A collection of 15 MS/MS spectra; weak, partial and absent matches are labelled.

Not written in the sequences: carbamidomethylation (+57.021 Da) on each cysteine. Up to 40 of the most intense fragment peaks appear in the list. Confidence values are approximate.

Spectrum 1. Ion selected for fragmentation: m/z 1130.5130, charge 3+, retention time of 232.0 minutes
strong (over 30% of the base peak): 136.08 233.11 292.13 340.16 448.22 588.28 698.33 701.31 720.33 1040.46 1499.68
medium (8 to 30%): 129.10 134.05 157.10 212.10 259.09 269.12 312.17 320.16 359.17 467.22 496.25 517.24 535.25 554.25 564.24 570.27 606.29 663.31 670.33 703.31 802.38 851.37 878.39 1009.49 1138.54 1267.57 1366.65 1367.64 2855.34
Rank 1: [Carbamyl]-LYQSAGGMPGGMPGGFPGGGAPPSGGASSGPTIEEVD
Probability correct: 90%
PTMs: carbamylation on the N-terminus | Calculated mass: 3388.4976 Da | Explained intensity: 68% | Precursor neutral mass: 3388.517 Da
Fragment assignments: 129.10: a1+, 134.05: y1+, 136.08: Y immonium, 157.10: b1+, 212.10: int(PGG), 233.11: y2+, 259.09: int(EE), 269.12: int(PGGG), 292.13: int(YQ), 320.16: b2+, 340.16: int(PGGGA), 359.17: int(PGGF), 448.22: b3+, 467.22: int(PPSGGA), 517.24: b4-H2O+, 535.25: b4+, 570.27: int(PTIEE), 588.28: b5-H2O+, 606.29: b5+, 663.31: b6+, 703.31: b7-NH3+, 720.33: b7+, 802.38: y7+, 851.37: b8+, 1499.68: y16+

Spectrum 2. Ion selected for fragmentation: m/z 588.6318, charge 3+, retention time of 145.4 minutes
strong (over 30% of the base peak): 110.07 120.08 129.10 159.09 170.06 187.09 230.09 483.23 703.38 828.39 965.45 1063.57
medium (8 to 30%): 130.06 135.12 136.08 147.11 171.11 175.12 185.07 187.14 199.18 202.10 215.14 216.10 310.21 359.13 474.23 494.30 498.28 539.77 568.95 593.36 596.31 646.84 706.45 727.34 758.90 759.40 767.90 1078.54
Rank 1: [Carbamyl]-WELTILHTNDVHSR
Probability correct: 99%
PTMs: carbamylation on the N-terminus | Calculated mass: 1762.8751 Da | Explained intensity: 56% | Precursor neutral mass: 1762.874 Da
Fragment assignments: 110.07: H immonium, 159.09: W immonium, 175.12: y1+, 187.14: int(LT-CO), 202.10: a1+, 215.14: int(LT), 230.09: b1+, 359.13: b2+, 474.23: y8-H2O++, 483.23: y8++, 498.28: y4+, 539.77: y9++, 596.31: y10++, 646.84: y11++, 703.38: y12++, 727.34: y6+, 758.90: y13-H2O++, 759.40: y13-NH3++, 767.90: y13++, 828.39: y7+, 965.45: y8+, 1078.54: y9+

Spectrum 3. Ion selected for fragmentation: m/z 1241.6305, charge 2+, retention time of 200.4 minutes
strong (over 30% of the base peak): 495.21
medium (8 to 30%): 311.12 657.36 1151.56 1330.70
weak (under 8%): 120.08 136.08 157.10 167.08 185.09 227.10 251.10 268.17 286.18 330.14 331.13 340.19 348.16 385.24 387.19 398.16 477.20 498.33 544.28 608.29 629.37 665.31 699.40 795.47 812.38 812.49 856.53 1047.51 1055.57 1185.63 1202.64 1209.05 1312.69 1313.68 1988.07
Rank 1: ATLVLNSLQDFQPELFGLPSYE isolated at M+1
Probability correct: 90%
PTMs: none | Calculated mass: 2480.2475 Da | Explained intensity: 91% | Precursor neutral mass: 2481.246 Da (M+1 peak)
Fragment assignments: 120.08: F immonium, 136.08: Y immonium, 157.10: int(PS-CO), 167.08: int(PS-H2O), 185.09: int(PS), 227.10: int(PE), 251.10: int(SY), 268.17: b3-H2O+, 286.18: b3+, 311.12: y2+, 330.14: int(PSY-H2O), 340.19: int(PEL), 348.16: int(PSY), 385.24: b4+, 398.16: y3+, 477.20: y4-H2O+, 495.21: y4+, 498.33: b5+, 544.28: int(PELFG), 608.29: y5+, 657.36: int(PELFGL), 665.31: y6+, 699.40: b7+, 795.47: b8-NH3+, 812.38: y7+, 812.49: b8+, 1055.57: b10+, 1151.56: y10+, 1202.64: b11+, 1312.69: b12-H2O+, 1313.68: b12-NH3+, 1330.70: b12+

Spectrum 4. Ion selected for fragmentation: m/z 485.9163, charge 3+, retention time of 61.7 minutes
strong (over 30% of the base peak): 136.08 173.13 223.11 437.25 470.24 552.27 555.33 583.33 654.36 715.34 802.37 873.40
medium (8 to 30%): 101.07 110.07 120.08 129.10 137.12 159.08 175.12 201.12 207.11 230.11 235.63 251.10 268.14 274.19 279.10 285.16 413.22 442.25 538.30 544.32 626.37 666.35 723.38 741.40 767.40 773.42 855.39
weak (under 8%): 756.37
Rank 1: RQQGLASYDYVR
Probability correct: 99%
PTMs: none | Calculated mass: 1454.7266 Da | Explained intensity: 75% | Precursor neutral mass: 1454.727 Da
Fragment assignments: 101.07: Q immonium, 136.08: Y immonium, 159.08: int(AS), 175.12: y1+, 207.11: b3++, 223.11: int(SY-CO), 235.63: b4++, 251.10: int(SY), 268.14: b2-NH3+, 274.19: y2+, 279.10: int(YD), 285.16: b2+, 413.22: b3+, 437.25: y3+, 470.24: b4+, 552.27: y4+, 555.33: a5+, 583.33: b5+, 626.37: a6+, 654.36: b6+, 715.34: y5+, 723.38: b7-H2O+, 741.40: b7+, 802.37: y6+, 855.39: y7-H2O+, 873.40: y7+

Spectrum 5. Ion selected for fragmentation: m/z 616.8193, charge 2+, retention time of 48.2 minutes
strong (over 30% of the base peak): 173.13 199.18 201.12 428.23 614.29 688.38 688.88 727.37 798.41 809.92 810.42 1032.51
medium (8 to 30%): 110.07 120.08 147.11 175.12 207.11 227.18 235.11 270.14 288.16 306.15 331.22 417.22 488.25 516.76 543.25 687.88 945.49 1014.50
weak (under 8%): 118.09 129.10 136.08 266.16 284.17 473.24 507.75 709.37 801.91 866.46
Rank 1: SLSFALADGSHK
Probability correct: 99%
PTMs: none | Calculated mass: 1231.6197 Da | Explained intensity: 68% | Precursor neutral mass: 1231.624 Da
Fragment assignments: 110.07: H immonium, 120.08: F immonium, 129.10: y1-H2O+, 147.11: y1+, 173.13: a2+, 201.12: b2+, 207.11: int(SF-CO), 235.11: int(SF), 266.16: y2-H2O+, 270.14: b3-H2O+, 284.17: y2+, 288.16: b3+, 306.15: int(SFA), 417.22: b4-H2O+, 428.23: y4+, 473.24: y9++, 488.25: b5-H2O+, 507.75: y10-H2O++, 516.76: y10++, 543.25: y5+, 614.29: y6+, 709.37: y7-H2O+, 727.37: y7+, 798.41: y8+, 945.49: y9+, 1014.50: y10-H2O+, 1032.51: y10+

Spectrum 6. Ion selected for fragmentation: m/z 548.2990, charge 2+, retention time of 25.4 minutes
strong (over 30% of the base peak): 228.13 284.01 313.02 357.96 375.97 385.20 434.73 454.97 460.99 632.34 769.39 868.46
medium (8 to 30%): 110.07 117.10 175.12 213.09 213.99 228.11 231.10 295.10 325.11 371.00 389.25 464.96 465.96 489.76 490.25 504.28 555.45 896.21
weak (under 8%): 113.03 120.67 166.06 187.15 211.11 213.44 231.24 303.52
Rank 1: VQVHQDTLR
Probability correct: 99%
PTMs: none | Calculated mass: 1094.5833 Da | Explained intensity: 55% | Precursor neutral mass: 1094.583 Da
Fragment assignments: 110.07: H immonium, 175.12: y1+, 211.11: b2-NH3+, 228.13: b2+, 385.20: y6++, 389.25: y3+, 434.73: y7++, 489.76: y8-H2O++, 490.25: y8-NH3++, 504.28: y4+, 632.34: y5+, 769.39: y6+, 868.46: y7+

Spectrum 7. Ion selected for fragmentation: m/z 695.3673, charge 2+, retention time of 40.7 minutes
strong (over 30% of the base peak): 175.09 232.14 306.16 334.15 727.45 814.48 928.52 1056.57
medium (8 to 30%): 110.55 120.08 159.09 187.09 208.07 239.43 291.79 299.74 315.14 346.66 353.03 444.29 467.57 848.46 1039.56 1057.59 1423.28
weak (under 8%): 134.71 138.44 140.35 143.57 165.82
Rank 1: FWQNSPSVVIGR
Probability correct: 99%
PTMs: none | Calculated mass: 1388.7201 Da | Explained intensity: 66% | Precursor neutral mass: 1388.720 Da
Fragment assignments: 120.08: F immonium, 159.09: W immonium, 232.14: y2+, 306.16: a2+, 334.15: b2+, 444.29: y4+, 727.45: y7+, 814.48: y8+, 928.52: y9+, 1039.56: y10-NH3+, 1056.57: y10+

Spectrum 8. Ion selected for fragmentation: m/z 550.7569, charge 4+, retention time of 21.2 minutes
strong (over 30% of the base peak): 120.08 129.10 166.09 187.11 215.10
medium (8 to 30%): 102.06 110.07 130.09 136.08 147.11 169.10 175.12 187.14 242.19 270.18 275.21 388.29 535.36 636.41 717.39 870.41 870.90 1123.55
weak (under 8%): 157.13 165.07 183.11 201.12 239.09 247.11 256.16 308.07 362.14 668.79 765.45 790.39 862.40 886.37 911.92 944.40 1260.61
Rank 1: VDVM[Oxidation]CTAFHDNEETFLKK
Probability correct: 99%
PTMs: oxidation on M4 | Calculated mass: 2198.9976 Da | Explained intensity: 72% | Precursor neutral mass: 2198.998 Da
Fragment assignments: 102.06: E immonium, 110.07: H immonium, 120.08: F immonium, 129.10: y1-H2O+, 130.09: y1-NH3+, 147.11: y1+, 187.11: a2+, 215.10: b2+, 242.19: int(LK), 247.11: int(VM[Oxidation]), 275.21: y2+, 308.07: int(M[Oxidation]C), 362.14: int(DVM[Oxidation]), 388.29: y3+, 535.36: y4+, 636.41: y5+, 765.45: y6+, 790.39: y13++, 870.41: y14++, 1123.55: y9+, 1260.61: y10+

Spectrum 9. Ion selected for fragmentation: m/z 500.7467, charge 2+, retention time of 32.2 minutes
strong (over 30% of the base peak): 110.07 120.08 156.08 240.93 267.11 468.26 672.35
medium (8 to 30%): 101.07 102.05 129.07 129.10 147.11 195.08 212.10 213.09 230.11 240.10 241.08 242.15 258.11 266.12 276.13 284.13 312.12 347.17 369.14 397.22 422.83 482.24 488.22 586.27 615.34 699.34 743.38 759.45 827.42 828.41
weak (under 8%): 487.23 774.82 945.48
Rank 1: QEAGFALQH
Probability correct: 99%
PTMs: none | Calculated mass: 999.4774 Da | Explained intensity: 67% | Precursor neutral mass: 999.479 Da
Fragment assignments: 101.07: a1+, 102.05: E immonium, 110.07: H immonium, 120.08: F immonium, 129.07: int(AG), 156.08: y1+, 230.11: a2+, 240.10: b2-H2O+, 241.08: b2-NH3+, 242.15: int(LQ), 258.11: b2+, 266.12: y2-H2O+, 267.11: y2-NH3+, 276.13: int(AGF), 284.13: y2+, 312.12: b3-NH3+, 347.17: int(AGFA), 369.14: b4-NH3+, 397.22: y3+, 468.26: y4+, 586.27: b6-H2O+, 672.35: y6+, 699.34: b7-H2O+, 743.38: y7+

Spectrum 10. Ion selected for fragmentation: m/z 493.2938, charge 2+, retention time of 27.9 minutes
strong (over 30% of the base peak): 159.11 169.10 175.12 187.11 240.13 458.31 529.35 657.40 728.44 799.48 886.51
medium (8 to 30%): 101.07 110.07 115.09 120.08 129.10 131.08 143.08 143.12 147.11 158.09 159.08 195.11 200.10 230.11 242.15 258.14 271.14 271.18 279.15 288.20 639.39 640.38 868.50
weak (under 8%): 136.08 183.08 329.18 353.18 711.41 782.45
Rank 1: VSAAQAGLLR
Probability correct: 99%
PTMs: none | Calculated mass: 984.5716 Da | Explained intensity: 90% | Precursor neutral mass: 984.573 Da
Fragment assignments: 101.07: Q immonium, 115.09: int(AA-CO), 131.08: int(SA-CO), 143.08: int(AA), 158.09: y1-NH3+, 159.08: int(SA), 159.11: a2+, 169.10: b2-H2O+, 175.12: y1+, 187.11: b2+, 200.10: int(AQ), 230.11: int(SAA), 240.13: b3-H2O+, 242.15: int(AGL), 258.14: b3+, 271.14: int(AAQ), 271.18: y2-NH3+, 288.20: y2+, 329.18: b4+, 458.31: y4+, 529.35: y5+, 640.38: y6-NH3+, 657.40: y6+, 711.41: y7-NH3+, 728.44: y7+, 782.45: y8-NH3+, 799.48: y8+, 868.50: y9-H2O+, 886.51: y9+

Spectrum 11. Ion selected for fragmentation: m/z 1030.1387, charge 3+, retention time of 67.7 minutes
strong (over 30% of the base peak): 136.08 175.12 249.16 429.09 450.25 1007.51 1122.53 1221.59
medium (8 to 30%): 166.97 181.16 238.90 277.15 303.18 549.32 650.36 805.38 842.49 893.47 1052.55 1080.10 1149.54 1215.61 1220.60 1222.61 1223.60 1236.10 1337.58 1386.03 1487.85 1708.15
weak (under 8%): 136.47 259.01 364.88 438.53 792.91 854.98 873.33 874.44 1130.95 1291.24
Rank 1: YLPDCRPLTVLCDM[Oxidation]DTDGGGWTVFQR
Probability correct: 90%
PTMs: oxidation on M14 | Calculated mass: 3087.3889 Da | Explained intensity: 60% | Precursor neutral mass: 3087.394 Da
Fragment assignments: 136.08: Y immonium, 175.12: y1+, 249.16: a2+, 277.15: b2+, 303.18: y2+, 450.25: y3+, 549.32: y4+, 650.36: y5+, 805.38: b6+, 893.47: y7+, 1007.51: y9+, 1122.53: y10+, 1215.61: b10+, 1223.60: y11+

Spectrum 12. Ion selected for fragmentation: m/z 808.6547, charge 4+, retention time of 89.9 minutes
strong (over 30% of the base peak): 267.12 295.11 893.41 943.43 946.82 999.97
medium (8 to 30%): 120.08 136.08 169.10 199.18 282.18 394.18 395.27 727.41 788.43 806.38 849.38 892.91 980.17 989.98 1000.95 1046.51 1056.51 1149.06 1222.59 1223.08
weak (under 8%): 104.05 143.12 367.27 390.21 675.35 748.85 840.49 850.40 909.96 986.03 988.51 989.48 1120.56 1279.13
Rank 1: MYVPALIFGQLLTSSNYDDDEKKVTGGRN
Probability correct: 90%
PTMs: none | Calculated mass: 3230.5918 Da | Explained intensity: 78% | Precursor neutral mass: 3230.590 Da
Fragment assignments: 104.05: M immonium, 120.08: F immonium, 136.08: Y immonium, 169.10: int(PA), 267.12: a2+, 282.18: int(PAL), 295.11: b2+, 394.18: b3+, 395.27: int(PALI), 675.35: b6+, 748.85: y13++, 788.43: b7+, 849.38: y15++, 892.91: y16++, 893.41: y16++ iso1, 943.43: y17++, 946.82: y26+++, 999.97: y18++, 1056.51: y19++, 1149.06: y21++, 1222.59: y22++, 1223.08: y22++ iso1, 1279.13: y23++

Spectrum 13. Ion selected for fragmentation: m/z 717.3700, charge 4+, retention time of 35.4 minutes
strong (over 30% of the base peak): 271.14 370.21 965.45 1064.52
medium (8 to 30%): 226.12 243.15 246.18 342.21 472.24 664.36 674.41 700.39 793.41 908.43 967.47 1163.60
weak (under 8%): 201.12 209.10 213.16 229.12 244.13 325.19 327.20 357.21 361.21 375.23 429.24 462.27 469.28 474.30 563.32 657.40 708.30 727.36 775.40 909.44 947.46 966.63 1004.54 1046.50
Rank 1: PTTSVTSVFQTGIRN[Deamidated]LVVGDETTSSLR
Probability correct: 40%
Alternatives: PTTSVTSVFQ[Deamidated]TGIRNLVVGDETTSSLR, probability 35%; PTTSVTSVFQTGIRNLVVGDETTSSLR isolated at M+1, probability 10%
Precursor neutral mass: 2865.451 Da
Fragment assignments (best match): 201.12: int(VT), 213.16: int(LV), 229.12: int(N[Deamidated]L), 375.23: y3+, 462.27: y4+, 563.32: y5+, 664.36: y6+, 775.40: y7-H2O+, 793.41: y7+, 908.43: y8+, 965.45: y9+, 1046.50: y10-H2O+, 1064.52: y10+, 1163.60: y11+

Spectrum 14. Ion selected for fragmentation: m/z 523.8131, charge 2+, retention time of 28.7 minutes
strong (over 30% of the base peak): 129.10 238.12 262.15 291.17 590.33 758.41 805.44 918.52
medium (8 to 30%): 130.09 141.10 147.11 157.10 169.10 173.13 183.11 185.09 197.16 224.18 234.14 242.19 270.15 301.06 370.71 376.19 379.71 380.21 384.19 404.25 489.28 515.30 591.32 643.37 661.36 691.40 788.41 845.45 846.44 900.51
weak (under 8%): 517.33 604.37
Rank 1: KLNSSLIGSK
Probability correct: 99%
PTMs: none | Calculated mass: 1045.6132 Da | Explained intensity: 50% | Precursor neutral mass: 1045.612 Da
Fragment assignments: 129.10: y1-H2O+, 130.09: y1-NH3+, 147.11: y1+, 224.18: b2-H2O+, 234.14: y2+, 242.19: b2+, 291.17: y3+, 404.25: y4+, 515.30: precursor-NH3++, 517.33: y5+, 604.37: y6+, 643.37: b6+, 691.40: y7+, 788.41: y8-NH3+, 805.44: y8+, 900.51: b9+, 918.52: y9+

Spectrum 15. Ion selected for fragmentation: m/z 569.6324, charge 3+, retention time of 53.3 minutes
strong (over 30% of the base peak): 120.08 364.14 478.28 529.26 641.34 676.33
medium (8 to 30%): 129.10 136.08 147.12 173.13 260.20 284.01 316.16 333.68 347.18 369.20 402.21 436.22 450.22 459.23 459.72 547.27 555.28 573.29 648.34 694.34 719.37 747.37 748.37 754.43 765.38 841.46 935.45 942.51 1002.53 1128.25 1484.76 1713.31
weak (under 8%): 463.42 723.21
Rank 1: FRKN[Deamidated]FATSLYSMIK
Probability correct: 75%
Alternatives: FRKNFATSLYSMIK isolated at M+1, probability 15%
A deamidated peptide is hard to tell from a heavier isotope of the unmodified one.
Precursor neutral mass: 1705.875 Da
Fragment assignments (best match): 120.08: F immonium, 129.10: y1-H2O+, 136.08: Y immonium, 147.12: y1+, 260.20: y2+, 478.28: y4+, 641.34: y5+, 754.43: y6+, 841.46: y7+, 942.51: y8+

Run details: The specimen is from Homo sapiens. Tandem mass spectra were obtained by HCD.